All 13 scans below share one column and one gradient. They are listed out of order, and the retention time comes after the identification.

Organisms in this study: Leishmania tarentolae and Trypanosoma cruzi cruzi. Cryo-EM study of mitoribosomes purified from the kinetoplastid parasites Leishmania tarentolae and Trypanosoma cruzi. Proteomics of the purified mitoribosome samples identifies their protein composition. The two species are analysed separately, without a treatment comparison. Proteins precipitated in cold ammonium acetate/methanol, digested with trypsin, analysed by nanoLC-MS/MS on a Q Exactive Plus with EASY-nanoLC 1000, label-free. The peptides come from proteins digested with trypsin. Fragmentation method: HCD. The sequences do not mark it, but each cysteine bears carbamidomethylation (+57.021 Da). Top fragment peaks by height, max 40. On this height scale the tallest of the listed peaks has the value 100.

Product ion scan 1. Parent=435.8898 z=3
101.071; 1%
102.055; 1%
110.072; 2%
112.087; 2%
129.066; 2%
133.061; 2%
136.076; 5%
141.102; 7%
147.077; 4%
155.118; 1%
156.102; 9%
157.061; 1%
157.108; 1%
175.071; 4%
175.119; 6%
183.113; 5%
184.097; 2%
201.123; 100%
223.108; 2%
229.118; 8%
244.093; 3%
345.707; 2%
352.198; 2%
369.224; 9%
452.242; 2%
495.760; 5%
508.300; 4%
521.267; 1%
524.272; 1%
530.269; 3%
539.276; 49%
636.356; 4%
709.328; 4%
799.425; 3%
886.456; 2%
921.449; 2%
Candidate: DISSSYQRPPR (prob. 99%)
Fragment matches:
imm. Q 101.071
imm. R-17 112.087
imm. Y 136.076
int SS-28 147.077
int SS-18 157.061
y1-18 157.108
int SS 175.071
y1 175.119
a2 201.123
b2 229.118
y3-17 352.198
y3 369.224
y7^2+ 452.242
y8^2+ 495.760
y4-17 508.300
y9-18^2+ 530.269
y9^2+ 539.276
y5-17 636.356
y6-17 799.425
y7-17 886.456
RT: 48.3 min

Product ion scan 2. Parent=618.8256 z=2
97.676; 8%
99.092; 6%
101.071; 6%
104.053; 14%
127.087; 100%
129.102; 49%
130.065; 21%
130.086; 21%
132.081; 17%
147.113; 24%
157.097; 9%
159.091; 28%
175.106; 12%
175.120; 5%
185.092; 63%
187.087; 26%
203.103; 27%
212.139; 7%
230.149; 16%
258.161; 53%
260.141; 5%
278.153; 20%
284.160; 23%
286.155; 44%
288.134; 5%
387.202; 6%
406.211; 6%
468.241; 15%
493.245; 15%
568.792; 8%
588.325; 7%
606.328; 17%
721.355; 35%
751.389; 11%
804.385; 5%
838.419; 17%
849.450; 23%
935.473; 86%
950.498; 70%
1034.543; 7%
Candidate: TTVPSYYHIR (prob. 95%)
Fragment matches:
a2 175.106
y1 175.120
b2-18 185.092
b2 203.103
b3-18 284.160
y7^2+ 468.241
y4 588.325
y5 751.389
y6 838.419
y7 935.473
y8 1034.543
Probably co-isolated: VWTKDLSQMK/2 at m/z 618.33, with y1 147.113, y2 278.153, b2 286.155, b3 387.202, y3 406.211, y4 493.245, y5 606.328, y6 721.355, y7 849.450, y8 950.498
RT: 68.1 min

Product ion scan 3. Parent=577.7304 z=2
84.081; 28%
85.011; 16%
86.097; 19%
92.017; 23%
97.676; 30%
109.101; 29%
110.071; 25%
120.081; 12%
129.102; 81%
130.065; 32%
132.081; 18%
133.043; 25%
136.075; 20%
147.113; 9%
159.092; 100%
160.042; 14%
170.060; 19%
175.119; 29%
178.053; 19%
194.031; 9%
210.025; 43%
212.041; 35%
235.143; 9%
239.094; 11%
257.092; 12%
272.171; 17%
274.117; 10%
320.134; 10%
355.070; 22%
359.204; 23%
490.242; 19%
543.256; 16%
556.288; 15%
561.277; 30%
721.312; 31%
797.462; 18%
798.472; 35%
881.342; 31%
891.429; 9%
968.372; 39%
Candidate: WSCCAMSPR (prob. 99%)
Fragment matches:
imm. C(cam) 133.043
imm. W 159.092
y1 175.119
y2 272.171
b2 274.117
y3 359.204
y4 490.242
y5 561.277
y6 721.312
y7 881.342
y8 968.372
RT: 63.8 min

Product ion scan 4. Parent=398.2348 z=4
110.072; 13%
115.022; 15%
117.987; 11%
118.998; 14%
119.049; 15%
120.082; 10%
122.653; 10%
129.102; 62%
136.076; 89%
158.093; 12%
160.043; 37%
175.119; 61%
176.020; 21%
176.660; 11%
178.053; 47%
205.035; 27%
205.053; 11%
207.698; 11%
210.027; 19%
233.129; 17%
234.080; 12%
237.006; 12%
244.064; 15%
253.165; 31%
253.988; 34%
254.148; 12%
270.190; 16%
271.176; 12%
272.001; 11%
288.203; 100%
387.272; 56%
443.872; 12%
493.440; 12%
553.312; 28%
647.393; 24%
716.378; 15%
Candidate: LRPADYKVPYVLR (prob. 99%)
Fragment matches:
imm. Y 136.076
y1-17 158.093
y1 175.119
b2-17 253.165
b2 270.190
y2-17 271.176
y2 288.203
y3 387.272
b5 553.312
y5 647.393
b6 716.378
RT: 90.5 min

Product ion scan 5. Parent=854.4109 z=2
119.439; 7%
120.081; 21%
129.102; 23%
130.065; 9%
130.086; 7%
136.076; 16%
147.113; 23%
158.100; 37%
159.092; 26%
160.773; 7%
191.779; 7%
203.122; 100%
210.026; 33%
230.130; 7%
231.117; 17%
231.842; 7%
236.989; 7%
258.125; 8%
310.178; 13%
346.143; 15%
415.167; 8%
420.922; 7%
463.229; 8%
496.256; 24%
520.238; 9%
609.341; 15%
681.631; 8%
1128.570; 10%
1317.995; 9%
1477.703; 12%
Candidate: MVDSFLDQYLWYK (prob. 99%)
Fragment matches:
imm. F 120.081
y1-18 129.102
y1-17 130.086
imm. Y 136.076
y1 147.113
imm. W 159.092
a2 203.122
b2 231.117
y2 310.178
b3 346.143
b4-18 415.167
y3 496.256
int LDQY 520.238
y4 609.341
y8 1128.570
y11 1477.703
RT: 137.5 min

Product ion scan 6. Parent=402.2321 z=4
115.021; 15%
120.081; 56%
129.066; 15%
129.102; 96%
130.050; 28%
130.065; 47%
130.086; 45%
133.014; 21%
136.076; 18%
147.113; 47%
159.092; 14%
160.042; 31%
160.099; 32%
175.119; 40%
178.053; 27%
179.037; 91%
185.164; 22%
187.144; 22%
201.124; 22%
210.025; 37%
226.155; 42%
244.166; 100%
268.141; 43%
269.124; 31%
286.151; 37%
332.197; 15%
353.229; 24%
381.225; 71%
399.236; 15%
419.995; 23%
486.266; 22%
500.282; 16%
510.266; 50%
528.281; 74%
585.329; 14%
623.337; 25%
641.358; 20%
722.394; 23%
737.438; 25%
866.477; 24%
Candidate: ERLELVESIRHPK (prob. 99%)
Fragment matches:
y1-18 129.102
y1-17 130.086
y1 147.113
int SI 201.124
y2-18 226.155
y2 244.166
b2-18 268.141
b2-17 269.124
b2 286.151
y3 381.225
b3 399.236
int ESIR 486.266
a4 500.282
b4-18 510.266
b4 528.281
b5 641.358
y6 737.438
y7 866.477
RT: 70.9 min

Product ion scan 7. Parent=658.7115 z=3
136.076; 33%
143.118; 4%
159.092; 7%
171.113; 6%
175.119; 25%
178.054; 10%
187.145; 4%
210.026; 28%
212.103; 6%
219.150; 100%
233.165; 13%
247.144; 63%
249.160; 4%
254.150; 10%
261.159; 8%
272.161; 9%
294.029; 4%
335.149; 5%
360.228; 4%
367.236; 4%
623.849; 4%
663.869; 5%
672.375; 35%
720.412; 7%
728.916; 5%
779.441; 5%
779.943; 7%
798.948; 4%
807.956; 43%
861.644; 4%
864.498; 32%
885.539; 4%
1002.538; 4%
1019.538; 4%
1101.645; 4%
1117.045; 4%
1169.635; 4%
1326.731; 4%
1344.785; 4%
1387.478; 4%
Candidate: VFLGTLPNLAVEERFLR (prob. 99%)
Fragment matches:
int LG-28 143.118
int LG 171.113
y1 175.119
int PN 212.103
a2 219.150
int FL-28 233.165
b2 247.144
int LGT-18 254.150
int FL 261.159
int LGT 272.161
b3 360.228
y10^2+ 623.849
y11^2+ 672.375
y5 720.412
y12^2+ 728.916
y13^2+ 779.441
y13^2+ isotope 779.943
y14-18^2+ 798.948
y14^2+ 807.956
y15^2+ 864.498
y8-17 1002.538
RT: 134.4 min

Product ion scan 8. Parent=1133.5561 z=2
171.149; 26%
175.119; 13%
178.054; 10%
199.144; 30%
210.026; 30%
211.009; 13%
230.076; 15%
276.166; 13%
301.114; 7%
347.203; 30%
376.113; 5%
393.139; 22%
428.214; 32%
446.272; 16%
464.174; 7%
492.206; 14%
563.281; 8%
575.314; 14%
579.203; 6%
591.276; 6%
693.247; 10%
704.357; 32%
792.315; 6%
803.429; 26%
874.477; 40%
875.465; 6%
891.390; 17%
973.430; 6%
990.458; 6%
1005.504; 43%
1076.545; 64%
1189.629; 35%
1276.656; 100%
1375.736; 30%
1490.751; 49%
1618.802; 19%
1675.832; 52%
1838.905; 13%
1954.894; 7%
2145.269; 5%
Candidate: VVNDYGQDVSLAMAVEEVATR (prob. 99%)
Fragment matches:
a2 171.149
y1 175.119
b2 199.144
int ND 230.076
y2 276.166
int GQD 301.114
y3 347.203
int NDY 393.139
b4 428.214
y4 446.272
int DYGQ 464.174
int VNDY 492.206
a5 563.281
y5 575.314
b5 591.276
y6 704.357
y7 803.429
b8 891.390
b9-17 973.430
b9 990.458
y9 1005.504
y10 1076.545
y11 1189.629
y12 1276.656
y13 1375.736
y14 1490.751
y15 1618.802
y16 1675.832
y17 1838.905
RT: 137.2 min

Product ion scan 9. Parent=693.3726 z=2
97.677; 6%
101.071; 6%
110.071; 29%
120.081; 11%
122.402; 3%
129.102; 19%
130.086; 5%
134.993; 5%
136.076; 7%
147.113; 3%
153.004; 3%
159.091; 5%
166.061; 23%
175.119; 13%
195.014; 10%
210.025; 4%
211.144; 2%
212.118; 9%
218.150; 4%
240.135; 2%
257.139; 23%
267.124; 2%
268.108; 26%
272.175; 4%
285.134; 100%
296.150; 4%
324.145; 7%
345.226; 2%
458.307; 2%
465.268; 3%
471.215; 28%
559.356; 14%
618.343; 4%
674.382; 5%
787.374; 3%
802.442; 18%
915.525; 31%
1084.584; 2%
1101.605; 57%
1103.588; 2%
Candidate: FHWIQDTLAVR (prob. 99%)
Fragment matches:
imm. Q 101.071
imm. H 110.071
imm. F 120.081
imm. W 159.091
y1 175.119
a2 257.139
b2-18 267.124
b2 285.134
int HW-28 296.150
int HW 324.145
y3 345.226
y4 458.307
b3 471.215
y5 559.356
y6 674.382
y7 802.442
y8 915.525
y9-17 1084.584
y9 1101.605
RT: 110.9 min

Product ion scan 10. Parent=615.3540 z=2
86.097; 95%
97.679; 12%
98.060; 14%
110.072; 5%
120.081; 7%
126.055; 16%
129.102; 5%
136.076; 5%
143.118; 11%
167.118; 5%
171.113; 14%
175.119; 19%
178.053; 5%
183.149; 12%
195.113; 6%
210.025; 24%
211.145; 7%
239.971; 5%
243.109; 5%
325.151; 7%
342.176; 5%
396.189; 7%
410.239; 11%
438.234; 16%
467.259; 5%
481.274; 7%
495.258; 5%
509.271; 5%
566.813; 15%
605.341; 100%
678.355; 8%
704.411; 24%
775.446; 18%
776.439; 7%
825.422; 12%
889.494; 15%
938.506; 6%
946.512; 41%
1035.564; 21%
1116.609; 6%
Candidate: LGLGNAVPFSVR (prob. 99%)
Fragment matches:
imm. L/I 86.097
imm. F 120.081
a2 143.118
b2 171.113
y1 175.119
int GNA 243.109
int GLGN 342.176
b5-17 438.234
b6-17 509.271
y5 605.341
y6 704.411
y7 775.446
y8 889.494
b10-18 938.506
y9 946.512
y11 1116.609
RT: 113.9 min

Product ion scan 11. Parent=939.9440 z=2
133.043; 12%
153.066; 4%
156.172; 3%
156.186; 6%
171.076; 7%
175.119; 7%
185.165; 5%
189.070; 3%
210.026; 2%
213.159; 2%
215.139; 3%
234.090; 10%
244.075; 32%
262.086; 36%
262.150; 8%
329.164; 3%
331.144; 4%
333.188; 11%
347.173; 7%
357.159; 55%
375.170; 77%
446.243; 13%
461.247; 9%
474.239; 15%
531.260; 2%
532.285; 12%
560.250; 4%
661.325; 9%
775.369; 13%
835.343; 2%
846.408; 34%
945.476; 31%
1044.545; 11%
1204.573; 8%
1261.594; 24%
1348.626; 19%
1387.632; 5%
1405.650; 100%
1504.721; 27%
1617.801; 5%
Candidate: CTLVGSGCVVANEAQASR (prob. 99%)
Fragment matches:
a1 133.043
y1 175.119
int LV-28 185.165
int LV 213.159
int TL 215.139
a2 234.090
b2-18 244.075
b2 262.086
y2 262.150
y3 333.188
a3 347.173
b3-18 357.159
b3 375.170
a4 446.243
y4 461.247
b4 474.239
b5 531.260
y5 532.285
y6 661.325
y7 775.369
b8 835.343
y8 846.408
y9 945.476
y10 1044.545
y11 1204.573
y12 1261.594
y13 1348.626
y14-18 1387.632
y14 1405.650
y15 1504.721
y16 1617.801
RT: 83.2 min

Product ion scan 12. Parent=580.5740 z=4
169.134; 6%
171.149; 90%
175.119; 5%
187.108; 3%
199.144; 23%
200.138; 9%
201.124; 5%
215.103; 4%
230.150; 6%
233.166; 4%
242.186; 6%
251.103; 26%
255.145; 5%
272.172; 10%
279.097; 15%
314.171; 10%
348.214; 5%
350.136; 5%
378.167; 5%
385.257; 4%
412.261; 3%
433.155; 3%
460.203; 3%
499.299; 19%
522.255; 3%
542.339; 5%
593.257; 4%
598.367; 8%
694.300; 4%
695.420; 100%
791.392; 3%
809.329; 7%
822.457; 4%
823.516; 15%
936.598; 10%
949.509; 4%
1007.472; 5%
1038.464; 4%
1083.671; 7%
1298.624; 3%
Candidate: VVDYAKDTDTKFLKPVNIPR (prob. 99%)
Fragment matches:
a2 171.149
y1 175.119
int VD-28 187.108
b2 199.144
int AK 200.138
int VD 215.103
int TK 230.150
int LK 242.186
int DY-28 251.103
y2-17 255.145
y2 272.172
int DY 279.097
b3 314.171
y6^2+ 348.214
int DYA 350.136
int VDY 378.167
y3 385.257
y7^2+ 412.261
int DTDT 433.155
int KDTD 460.203
y4 499.299
y9^2+ 542.339
y5 598.367
y6 695.420
b7 791.392
y14^2+ 822.457
y7 823.516
y8 936.598
b9 1007.472
y9 1083.671
RT: 91.7 min

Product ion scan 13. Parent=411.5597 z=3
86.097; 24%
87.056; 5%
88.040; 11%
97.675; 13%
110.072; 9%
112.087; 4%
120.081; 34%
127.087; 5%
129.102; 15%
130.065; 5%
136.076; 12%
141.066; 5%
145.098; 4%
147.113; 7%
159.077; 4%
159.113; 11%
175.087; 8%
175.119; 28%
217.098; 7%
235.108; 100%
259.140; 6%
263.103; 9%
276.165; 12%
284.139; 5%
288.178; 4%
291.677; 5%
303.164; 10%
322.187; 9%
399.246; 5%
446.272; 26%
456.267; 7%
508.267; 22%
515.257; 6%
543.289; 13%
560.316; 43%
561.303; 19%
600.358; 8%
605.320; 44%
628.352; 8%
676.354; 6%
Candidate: RNKGTAPWFR (prob. 99%)
Fragment matches:
imm. N 87.056
imm. R-17 112.087
imm. F 120.081
y1 175.119
y4^2+ 303.164
y2 322.187
b3 399.246
b4 456.267
y3 508.267
a6 600.358
y4 605.320
b6 628.352
y5 676.354
RT: 55.7 min